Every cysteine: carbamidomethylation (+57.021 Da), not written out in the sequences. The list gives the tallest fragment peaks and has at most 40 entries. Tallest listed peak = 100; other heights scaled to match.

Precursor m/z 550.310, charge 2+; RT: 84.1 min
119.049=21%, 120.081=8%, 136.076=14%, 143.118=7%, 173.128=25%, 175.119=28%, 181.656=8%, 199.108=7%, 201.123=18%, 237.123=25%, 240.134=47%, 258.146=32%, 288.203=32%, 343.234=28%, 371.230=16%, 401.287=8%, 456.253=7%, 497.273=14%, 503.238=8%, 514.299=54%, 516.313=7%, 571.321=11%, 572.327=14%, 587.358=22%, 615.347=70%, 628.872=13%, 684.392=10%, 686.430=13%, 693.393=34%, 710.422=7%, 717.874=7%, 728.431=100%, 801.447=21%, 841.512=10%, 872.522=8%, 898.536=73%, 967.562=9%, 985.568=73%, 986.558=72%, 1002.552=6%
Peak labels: 143.118 (a2) | 175.119 (y1) | 288.203 (y2) | 401.287 (y3) | 456.253 (y8-H2O²⁺) | 516.313 (y4) | 801.447 (y7)
Best candidate: IGQDVADLLR
Confidence in the match: 90%
Chemical formula: C47H82N14O16; Monoisotopic mass: 1098.6033 Da; Cleavages seen: 5 of 9; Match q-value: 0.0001; From protein: Mce-family protein Mce4F (mce4F, I6YC95); Neutral mass: 1098.605 Da; Residues the ladder does not order: I1-Q3, D4-A6
Likely interfering peptide: ISGLLTPELR, 2+, precursor 549.83. Ions: 201.123 (b2) | 258.146 (b3) | 371.230 (b4) | 514.299 (y4) | 615.347 (y5) | 728.431 (y6) | 841.512 (y7) | 898.536 (y8) | 985.568 (y9)

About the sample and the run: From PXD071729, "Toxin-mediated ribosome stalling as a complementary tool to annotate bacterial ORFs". The sample was sourced from Mycobacterium tuberculosis H37Rv. Enzyme used for proteolysis: trypsin. Spectra were acquired on Orbitrap Eclipse.